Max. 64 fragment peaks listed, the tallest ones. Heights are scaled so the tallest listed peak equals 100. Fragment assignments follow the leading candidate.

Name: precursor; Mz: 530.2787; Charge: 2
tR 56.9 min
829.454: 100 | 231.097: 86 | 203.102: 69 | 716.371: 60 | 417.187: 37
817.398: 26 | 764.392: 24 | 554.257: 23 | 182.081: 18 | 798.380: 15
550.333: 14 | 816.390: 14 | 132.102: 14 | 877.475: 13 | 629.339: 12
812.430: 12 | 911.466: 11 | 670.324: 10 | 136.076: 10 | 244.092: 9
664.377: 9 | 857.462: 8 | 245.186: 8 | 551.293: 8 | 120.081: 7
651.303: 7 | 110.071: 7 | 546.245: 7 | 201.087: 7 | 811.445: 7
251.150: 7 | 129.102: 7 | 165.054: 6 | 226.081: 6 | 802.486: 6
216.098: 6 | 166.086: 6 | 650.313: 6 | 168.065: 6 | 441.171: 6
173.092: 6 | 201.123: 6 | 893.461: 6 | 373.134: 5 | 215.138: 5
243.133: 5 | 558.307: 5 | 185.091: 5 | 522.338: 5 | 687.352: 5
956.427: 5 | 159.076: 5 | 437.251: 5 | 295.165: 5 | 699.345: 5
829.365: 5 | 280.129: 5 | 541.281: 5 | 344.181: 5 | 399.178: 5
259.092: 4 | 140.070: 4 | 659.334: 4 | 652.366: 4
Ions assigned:
| m/z | ion |
|---|---|
| 110.071 | imm. H |
| 120.081 | imm. F |
| 166.086 | y1 |
| 201.123 | int(LS) |
| 203.102 | a2 |
| 215.138 | int(EL-CO) |
| 231.097 | b2 |
| 243.133 | int(EL) |
| 251.150 | int(LH) |
| 280.129 | y2 |
| 344.181 | b3 |
| 399.178 | y3-H2O |
| 417.187 | y3 |
| 437.251 | int(SVLH) |
| 629.339 | y5 |
| 699.345 | y6-NH3 |
| 716.371 | y6 |
| 811.445 | y7-H2O |
| 812.430 | y7-NH3 |
| 829.454 | y7 |
Matches:
- TELSVLHNF (0.99)
Elemental formula: C48H74N12O15; Intensity explained: 54%; Bonds covered: 6 of 8; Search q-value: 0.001; Protein match: Negative elongation factor B (NELFB, Q8WX92); Position in protein: 179-187; Observed mass: 1058.543 Da; Order not shown by the fragments: T1-E2, V5-L6

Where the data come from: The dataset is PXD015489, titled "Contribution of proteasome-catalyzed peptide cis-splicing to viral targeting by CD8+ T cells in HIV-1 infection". This one is from Homo sapiens. Sample details: strain: C8166; material: T cell line cells; treatment: HIV-1 IIIB infection; extract: HLA class I-bound peptides (W6/32 immunoprecipitation). No protease was used to prepare these peptides. These spectra were measured on Orbitrap Fusion Lumos.